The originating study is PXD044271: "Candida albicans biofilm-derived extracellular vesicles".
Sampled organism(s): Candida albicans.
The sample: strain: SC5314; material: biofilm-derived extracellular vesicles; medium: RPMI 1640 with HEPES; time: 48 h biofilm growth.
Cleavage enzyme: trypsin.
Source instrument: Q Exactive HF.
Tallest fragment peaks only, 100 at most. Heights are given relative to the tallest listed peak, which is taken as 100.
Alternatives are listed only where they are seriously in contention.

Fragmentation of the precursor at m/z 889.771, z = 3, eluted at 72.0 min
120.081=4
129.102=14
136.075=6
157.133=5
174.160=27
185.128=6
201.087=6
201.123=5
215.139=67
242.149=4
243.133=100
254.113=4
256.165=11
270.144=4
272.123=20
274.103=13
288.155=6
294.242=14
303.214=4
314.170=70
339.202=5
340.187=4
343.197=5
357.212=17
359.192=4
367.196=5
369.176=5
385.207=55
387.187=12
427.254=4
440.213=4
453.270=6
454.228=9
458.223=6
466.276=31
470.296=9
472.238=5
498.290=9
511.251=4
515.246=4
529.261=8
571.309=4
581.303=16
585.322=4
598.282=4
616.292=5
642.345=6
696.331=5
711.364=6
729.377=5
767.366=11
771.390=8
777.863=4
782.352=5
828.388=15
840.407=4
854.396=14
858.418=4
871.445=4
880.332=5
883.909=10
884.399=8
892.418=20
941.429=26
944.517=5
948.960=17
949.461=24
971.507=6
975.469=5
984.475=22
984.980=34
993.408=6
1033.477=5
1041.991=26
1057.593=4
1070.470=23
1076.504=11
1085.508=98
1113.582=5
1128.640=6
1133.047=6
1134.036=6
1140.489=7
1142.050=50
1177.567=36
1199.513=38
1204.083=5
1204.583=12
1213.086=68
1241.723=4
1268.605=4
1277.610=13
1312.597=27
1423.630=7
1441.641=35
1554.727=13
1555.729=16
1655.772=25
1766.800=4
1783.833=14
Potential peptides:
#1 IEAALSDALQTLEIEESSADDYRK - 0.99
Molecular formula: C113H183N29O45 | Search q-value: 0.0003 | Taxon: Candida albicans
Labelled peaks: b2 (243.133), y19(2+) (1085.508), b3 (314.170), y22(2+) (1213.086), a2 (215.139), b4 (385.207), y20(2+) (1142.050), y10 (1199.513), y21(2+) (1177.567), y12 (1441.641), y17(2+)+i (984.980), y3 (466.276), y11 (1312.597), y8 (941.429), y18(2+) (1041.991), y14 (1655.772), y16(2+)+i (949.461), y9 (1070.470), y17(2+) (984.475), y15(2+) (892.418), internal-EAA (272.123), y16(2+) (948.960), a4 (357.212), y4 (581.303), y13+i (1555.729), y14(2+) (828.388), y1-H2O (129.102), y15 (1783.833), y7 (854.396), y13 (1554.727), y23(2+) (1277.610), internal-SDA (274.103), y22-NH3(2+) (1204.583), internal-ALSD (387.187), y19-H2O(2+) (1076.504), y6 (767.366), internal-AAL (256.165), y15-NH3(2+) (883.909), a5 (470.296), b5 (498.290), b8 (771.390), y12-H2O (1423.630), immonium Y (136.075), internal-AL (185.128), internal-EA (201.087), y20-H2O(2+) (1133.047), y22-H2O(2+) (1204.083), internal-LS (201.123), b4-H2O (367.196), y18-NH3(2+) (1033.477), b11 (1113.582), y5 (696.331), internal-QTLE (472.238), y17-H2O(2+) (975.469), internal-AL-CO (157.133), internal-LQT (343.197), y15-NH3 (1766.800), y2 (303.214), internal-EAA-H2O (254.113), y13(2+) (777.863), y23-H2O(2+) (1268.605), b6 (585.322), internal-LQ (242.149)